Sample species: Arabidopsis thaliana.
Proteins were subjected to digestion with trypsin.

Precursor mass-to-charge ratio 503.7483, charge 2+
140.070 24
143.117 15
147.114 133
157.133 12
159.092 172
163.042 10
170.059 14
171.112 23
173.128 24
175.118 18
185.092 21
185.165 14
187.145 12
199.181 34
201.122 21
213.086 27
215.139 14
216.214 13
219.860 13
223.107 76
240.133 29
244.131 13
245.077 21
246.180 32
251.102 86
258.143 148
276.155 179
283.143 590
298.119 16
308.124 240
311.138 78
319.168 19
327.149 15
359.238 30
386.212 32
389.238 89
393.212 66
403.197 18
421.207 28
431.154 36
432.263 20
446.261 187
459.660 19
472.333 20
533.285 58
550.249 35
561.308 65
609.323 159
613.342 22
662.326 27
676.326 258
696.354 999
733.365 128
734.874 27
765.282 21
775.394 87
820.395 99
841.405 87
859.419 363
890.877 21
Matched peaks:
147.114  y(1) +K
276.155  y(2) +E
389.238  y(3) +L
446.261  y(4) +G
609.323  y(5) +Y
696.354  y(6) +S
859.419  y(7) +Y
311.138  b(2) +FY
258.143  y(2)-H2O
841.405  y(7)-H2O
421.207  y(7)-H2O++
283.143  a(2)
143.117  internal GL-CO
171.112  internal GL
223.107  internal YS-CO
251.102  internal YS
308.124  internal SYG
Suggested sequence: FYSYGLEK
Estimated confidence: high
Mods: none
Elemental formula: C49H67N9O14
Calculated monoisotopic mass: 1005.4807 Da
Matched intensity: 68%
Bonds covered: 7 of 7
Residues the ladder does not order: none